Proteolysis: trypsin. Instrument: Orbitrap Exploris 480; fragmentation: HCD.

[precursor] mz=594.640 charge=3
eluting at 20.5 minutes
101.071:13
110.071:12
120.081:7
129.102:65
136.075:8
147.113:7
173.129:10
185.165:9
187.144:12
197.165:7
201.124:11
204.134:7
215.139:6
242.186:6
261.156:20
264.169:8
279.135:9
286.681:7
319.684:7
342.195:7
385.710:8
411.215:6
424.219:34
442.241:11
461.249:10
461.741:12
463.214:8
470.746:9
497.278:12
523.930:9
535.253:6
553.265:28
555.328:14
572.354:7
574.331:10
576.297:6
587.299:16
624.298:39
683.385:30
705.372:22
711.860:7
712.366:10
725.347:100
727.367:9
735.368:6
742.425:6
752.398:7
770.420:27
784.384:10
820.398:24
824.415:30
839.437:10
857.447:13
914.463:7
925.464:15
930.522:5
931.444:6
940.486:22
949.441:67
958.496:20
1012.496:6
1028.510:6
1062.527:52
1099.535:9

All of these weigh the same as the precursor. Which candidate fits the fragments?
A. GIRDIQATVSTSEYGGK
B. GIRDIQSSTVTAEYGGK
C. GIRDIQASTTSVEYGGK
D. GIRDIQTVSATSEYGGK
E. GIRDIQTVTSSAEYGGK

Candidate B: GIRDIQSSTVTAEYGGK.

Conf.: 99%
Annotated peaks:
ion	m/z
Q immonium	101.071
y1-H2O	129.102
Y immonium	136.075
y1	147.113
internal-TV-CO	173.129
internal-TV	201.124
y2	204.134
y3	261.156
b6++	342.195
b7++	385.710
y4	424.219
b4	442.241
b9-H2O++	470.746
y5-H2O	535.253
y5	553.265
b5	555.328
y6	624.298
b6	683.385
y7	725.347
a7	742.425
b7	770.420
y8	824.415
b8-H2O	839.437
b8	857.447
y9	925.464
b9-H2O	940.486
b9	958.496
y10	1012.496
y11	1099.535